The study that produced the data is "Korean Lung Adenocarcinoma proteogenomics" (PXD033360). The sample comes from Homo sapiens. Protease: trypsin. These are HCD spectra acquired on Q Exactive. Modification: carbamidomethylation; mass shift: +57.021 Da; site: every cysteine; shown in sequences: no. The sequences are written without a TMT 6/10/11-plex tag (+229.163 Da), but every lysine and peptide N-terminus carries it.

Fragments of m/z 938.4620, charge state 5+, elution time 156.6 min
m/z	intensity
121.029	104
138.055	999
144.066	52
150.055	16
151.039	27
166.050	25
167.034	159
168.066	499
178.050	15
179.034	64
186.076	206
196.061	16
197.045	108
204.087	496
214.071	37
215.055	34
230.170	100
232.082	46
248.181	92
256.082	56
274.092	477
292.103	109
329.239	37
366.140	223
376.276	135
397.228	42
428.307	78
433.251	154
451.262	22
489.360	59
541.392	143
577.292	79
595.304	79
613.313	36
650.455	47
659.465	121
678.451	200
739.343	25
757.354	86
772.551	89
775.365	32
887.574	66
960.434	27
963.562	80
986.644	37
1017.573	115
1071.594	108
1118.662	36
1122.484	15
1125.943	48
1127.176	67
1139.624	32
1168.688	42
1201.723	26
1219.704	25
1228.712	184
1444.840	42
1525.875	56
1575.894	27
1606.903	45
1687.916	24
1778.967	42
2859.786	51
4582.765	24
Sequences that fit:
- VVLHPNYSQVDIGLIK, glycosylated (about 2434 Da of glycan, composition uncertain), taking the precursor as the M+1 isotope peak [0.90]
Precursor neutral mass: 4687.274 Da
Peak annotations: oxonium HexNAc fragment at 138.06 | oxonium HexNAc fragment at 144.07 | oxonium HexNAc-2H2O at 168.07 | oxonium HexNAc-H2O at 186.08 | oxonium HexNAc at 204.09 | intact tag at 230.17 | oxonium NeuAc-H2O at 274.09 | oxonium NeuAc at 292.10 | b1 at 329.24 | oxonium HexHexNAc at 366.14 | y1 at 376.28 | b2 at 428.31 | y2 at 489.36 | b3 at 541.39 | a4 at 650.46 | y4 at 659.47 | b4 at 678.45 | y5 at 772.55 | y6 at 887.57 | y7 at 986.64 | Y0++ at 1127.18 | Y1++ at 1228.71 | y12 at 1575.89